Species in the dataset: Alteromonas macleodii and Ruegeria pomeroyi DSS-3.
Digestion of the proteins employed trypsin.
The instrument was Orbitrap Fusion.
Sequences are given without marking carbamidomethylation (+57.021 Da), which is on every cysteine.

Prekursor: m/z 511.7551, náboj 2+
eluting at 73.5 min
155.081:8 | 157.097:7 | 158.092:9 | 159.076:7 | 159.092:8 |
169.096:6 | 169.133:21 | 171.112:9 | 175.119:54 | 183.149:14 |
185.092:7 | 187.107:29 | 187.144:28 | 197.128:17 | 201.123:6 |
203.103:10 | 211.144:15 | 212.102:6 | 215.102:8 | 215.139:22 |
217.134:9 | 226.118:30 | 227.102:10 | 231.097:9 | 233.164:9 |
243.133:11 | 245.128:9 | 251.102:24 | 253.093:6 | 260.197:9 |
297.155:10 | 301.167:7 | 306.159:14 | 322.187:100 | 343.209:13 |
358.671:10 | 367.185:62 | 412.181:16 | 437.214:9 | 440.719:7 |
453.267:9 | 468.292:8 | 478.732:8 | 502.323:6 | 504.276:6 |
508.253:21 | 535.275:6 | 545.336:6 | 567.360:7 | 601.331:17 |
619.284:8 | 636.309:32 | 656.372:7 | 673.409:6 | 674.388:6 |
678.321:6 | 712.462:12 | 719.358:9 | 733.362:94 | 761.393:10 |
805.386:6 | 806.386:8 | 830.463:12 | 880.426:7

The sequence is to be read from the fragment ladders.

Charge 2+ and m/z 511.7551 put the neutral mass of the precursor at 1021.496 Da.

y ladder, read from the C-terminal end, beginning with water plus a proton (19.018):
y1 175.119: +156.101 = R
y2 322.187: +147.068 = F
y3 437.214: +115.027 = D
y4 508.253: +71.039 = A
y5 636.309: +128.056 = Q
y6 733.362: +97.053 = P
y7 880.426: +147.064 = F
Last y ion to MH+: 142.08 = a gap consistent with A + A

What the steps support is (142.08 Da)FPQADFR; they leave the rest open.

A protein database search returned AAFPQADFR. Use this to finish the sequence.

The gap of 142.08 is AA, calculated 142.074.
Total: 1021.498 Da calculated, 1021.496 Da from the precursor.

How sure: very high
Assigned peaks: 175.119 -> y_1; 322.187 -> y_2; 437.214 -> y_3; 508.253 -> y_4; 636.309 -> y_5; 733.362 -> y_6; 367.185 -> y_6++; 880.426 -> y_7; 440.719 -> y_7++; 158.092 -> y_1-NH3; 619.284 -> y_5-NH3; 358.671 -> y_6-NH3++; 217.134 -> FP-CO internal; 226.118 -> PQ internal; 245.128 -> FP internal; 297.155 -> PQA internal; 412.181 -> PQAD internal